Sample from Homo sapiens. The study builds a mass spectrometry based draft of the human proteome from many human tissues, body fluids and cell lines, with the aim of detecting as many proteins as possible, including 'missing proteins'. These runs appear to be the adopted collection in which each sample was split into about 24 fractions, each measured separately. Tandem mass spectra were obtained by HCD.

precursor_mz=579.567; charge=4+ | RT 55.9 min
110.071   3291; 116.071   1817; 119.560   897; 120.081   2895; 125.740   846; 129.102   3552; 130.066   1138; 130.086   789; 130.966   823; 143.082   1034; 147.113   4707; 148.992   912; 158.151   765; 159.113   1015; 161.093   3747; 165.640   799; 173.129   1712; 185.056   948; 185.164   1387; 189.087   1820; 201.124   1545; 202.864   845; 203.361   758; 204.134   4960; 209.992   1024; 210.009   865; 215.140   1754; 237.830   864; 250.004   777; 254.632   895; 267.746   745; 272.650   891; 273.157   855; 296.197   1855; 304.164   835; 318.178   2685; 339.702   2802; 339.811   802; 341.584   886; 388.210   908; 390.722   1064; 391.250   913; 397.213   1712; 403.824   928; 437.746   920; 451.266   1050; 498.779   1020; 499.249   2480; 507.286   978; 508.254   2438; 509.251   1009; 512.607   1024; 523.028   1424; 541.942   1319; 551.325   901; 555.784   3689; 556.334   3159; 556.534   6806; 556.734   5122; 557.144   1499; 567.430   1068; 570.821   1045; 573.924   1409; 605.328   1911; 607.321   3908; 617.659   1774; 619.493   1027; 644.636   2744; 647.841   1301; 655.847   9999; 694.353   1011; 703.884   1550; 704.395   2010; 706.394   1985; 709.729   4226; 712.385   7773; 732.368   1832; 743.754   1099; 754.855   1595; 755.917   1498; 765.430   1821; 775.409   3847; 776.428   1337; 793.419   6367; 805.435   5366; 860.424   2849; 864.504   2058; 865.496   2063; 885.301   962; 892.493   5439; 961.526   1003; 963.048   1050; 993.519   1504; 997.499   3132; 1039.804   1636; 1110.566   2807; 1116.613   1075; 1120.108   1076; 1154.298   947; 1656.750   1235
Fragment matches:
m/z 110.071: H immonium
m/z 129.102: y1-H2O
m/z 130.086: y1-NH3
m/z 147.113: y1
m/z 161.093: a2
m/z 173.129: internal-TV-CO
m/z 189.087: b2
m/z 201.124: internal-TV
m/z 204.134: y2
m/z 215.140: internal-LT
m/z 254.632: b4^2
m/z 304.164: b5^2
m/z 318.178: y3
m/z 388.210: b7-H2O^2
m/z 397.213: b7^2
m/z 437.746: b8-H2O^2
m/z 451.266: internal-TVLH
m/z 499.249: y8^2
m/z 508.254: b4
m/z 555.784: y9^2
m/z 605.328: y10^2
m/z 607.321: b5
m/z 655.847: y11^2
m/z 703.884: y12-NH3^2
m/z 706.394: b6
m/z 709.729: y18^3
m/z 712.385: y12^2
m/z 732.368: y6
m/z 765.430: a7
m/z 775.409: b7-H2O
m/z 793.419: b7
m/z 805.435: y14^2
m/z 860.424: y7
m/z 892.493: b8
m/z 997.499: y8
m/z 1110.566: y9
Best candidate: STYRVVSVLTVLHQDWLNGK [99%]
Modified residues: none | Bonds covered: 15 of 19 | Residues whose order the peaks leave open: S1-T2, Y3-R4, D15-L17